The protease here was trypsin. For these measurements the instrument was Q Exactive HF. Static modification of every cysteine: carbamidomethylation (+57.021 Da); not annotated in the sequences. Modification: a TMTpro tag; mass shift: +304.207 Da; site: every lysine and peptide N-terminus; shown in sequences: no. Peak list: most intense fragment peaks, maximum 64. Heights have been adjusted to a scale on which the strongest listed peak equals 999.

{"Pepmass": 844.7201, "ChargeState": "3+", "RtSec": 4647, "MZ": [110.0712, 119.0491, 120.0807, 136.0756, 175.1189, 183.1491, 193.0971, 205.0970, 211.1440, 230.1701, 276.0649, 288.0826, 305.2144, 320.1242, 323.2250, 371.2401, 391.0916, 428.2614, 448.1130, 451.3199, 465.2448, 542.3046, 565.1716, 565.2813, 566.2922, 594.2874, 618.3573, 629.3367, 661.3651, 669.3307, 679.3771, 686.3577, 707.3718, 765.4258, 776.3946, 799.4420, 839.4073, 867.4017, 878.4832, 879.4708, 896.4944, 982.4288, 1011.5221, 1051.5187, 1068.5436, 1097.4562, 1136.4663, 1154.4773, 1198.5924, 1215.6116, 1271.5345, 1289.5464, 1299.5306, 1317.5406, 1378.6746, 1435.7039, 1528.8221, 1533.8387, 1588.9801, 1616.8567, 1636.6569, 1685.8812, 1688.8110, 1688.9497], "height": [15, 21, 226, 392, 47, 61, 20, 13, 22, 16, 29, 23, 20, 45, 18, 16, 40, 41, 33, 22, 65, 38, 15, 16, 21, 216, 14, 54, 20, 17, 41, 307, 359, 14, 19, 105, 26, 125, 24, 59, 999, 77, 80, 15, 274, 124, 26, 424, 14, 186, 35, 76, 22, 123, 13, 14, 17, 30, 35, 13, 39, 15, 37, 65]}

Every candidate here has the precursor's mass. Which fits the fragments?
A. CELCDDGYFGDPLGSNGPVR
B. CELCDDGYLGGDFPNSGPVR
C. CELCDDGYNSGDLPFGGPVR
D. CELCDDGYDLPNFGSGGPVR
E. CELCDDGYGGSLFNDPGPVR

A

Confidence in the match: 99%
Fragment annotation:
120.0807 → immonium F
136.0756 → immonium Y
175.1189 → y_1
183.1491 → int PL-CO
205.0970 → int FG
211.1440 → int PL
276.0649 → int CD
288.0826 → int DDG
305.2144 → whole tag
320.1242 → int FGD
371.2401 → y_3
391.0916 → int CDD
428.2614 → y_4
448.1130 → int CDDG
465.2448 → b_1
542.3046 → y_5
566.2922 → a_2
594.2874 → b_2
629.3367 → y_6
669.3307 → y_7-NH3
679.3771 → a_3
686.3577 → y_7
707.3718 → b_3
799.4420 → y_8
839.4073 → a_4
867.4017 → b_4
878.4832 → y_9-H2O
879.4708 → y_9-NH3
896.4944 → y_9
982.4288 → b_5
1011.5221 → y_10
1051.5187 → y_11-NH3
1068.5436 → y_11
1097.4562 → b_6
1136.4663 → b_7-H2O
1154.4773 → b_7
1198.5924 → y_12-NH3
1215.6116 → y_12
1289.5464 → a_8
1299.5306 → b_8-H2O
1317.5406 → b_8
1378.6746 → y_13
1435.7039 → y_14
1636.6569 → b_11